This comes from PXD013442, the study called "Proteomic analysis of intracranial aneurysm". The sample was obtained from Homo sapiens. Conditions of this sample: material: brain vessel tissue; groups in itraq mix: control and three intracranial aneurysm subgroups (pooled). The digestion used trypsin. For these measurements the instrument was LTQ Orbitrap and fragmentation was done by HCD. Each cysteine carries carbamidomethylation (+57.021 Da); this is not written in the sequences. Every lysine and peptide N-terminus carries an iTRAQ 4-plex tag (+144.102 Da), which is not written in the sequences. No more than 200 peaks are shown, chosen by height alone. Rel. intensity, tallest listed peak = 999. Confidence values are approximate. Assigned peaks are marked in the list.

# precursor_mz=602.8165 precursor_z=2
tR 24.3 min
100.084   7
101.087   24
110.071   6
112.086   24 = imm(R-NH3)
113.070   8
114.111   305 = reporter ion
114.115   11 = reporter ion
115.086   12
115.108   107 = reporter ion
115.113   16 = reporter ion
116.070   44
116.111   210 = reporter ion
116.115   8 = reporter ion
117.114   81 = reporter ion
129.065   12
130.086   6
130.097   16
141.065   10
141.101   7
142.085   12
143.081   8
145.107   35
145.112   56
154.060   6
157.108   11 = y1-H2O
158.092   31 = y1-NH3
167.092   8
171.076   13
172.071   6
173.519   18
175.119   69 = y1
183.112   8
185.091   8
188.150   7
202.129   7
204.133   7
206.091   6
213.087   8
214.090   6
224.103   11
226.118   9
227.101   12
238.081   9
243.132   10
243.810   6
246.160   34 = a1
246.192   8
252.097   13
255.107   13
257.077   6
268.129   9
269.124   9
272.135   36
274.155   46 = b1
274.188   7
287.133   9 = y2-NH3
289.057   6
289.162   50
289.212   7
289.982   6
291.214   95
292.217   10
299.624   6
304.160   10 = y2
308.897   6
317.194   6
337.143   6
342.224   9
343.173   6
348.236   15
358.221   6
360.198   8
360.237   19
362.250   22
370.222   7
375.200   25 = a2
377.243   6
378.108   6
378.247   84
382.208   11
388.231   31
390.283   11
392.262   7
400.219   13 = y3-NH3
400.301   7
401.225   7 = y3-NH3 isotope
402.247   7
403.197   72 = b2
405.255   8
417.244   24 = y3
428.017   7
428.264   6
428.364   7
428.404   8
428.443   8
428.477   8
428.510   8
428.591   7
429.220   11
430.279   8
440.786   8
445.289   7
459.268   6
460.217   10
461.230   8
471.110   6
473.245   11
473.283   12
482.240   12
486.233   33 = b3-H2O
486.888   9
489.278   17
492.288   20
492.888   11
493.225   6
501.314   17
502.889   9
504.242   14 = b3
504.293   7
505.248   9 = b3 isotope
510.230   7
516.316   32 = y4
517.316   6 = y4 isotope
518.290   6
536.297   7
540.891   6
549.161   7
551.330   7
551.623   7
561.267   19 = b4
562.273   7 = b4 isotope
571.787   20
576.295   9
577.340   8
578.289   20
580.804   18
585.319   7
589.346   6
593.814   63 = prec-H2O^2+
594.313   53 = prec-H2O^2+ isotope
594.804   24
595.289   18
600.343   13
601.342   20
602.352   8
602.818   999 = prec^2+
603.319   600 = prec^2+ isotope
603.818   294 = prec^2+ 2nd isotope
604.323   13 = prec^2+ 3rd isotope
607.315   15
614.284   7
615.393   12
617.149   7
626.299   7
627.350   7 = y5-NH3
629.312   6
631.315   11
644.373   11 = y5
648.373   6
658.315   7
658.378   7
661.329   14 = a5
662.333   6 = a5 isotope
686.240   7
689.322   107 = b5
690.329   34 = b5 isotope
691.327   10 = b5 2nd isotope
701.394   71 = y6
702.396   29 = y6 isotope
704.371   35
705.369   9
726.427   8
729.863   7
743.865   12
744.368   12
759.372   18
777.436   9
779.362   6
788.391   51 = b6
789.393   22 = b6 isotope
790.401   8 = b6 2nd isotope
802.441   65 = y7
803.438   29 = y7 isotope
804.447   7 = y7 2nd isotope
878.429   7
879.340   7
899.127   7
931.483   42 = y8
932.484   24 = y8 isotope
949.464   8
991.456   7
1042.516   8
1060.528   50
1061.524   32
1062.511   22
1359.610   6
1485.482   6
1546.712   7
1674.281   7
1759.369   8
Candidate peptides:
1) EETGQVLER - confident, 99%
Modifications: only the fixed ones; Precursor mass error: -2.7 ppm; Explained intensity: 67%; Protein match: Cell surface glycoprotein MUC18 (MCAM, P43121); Precursor neutral mass: 1203.618 Da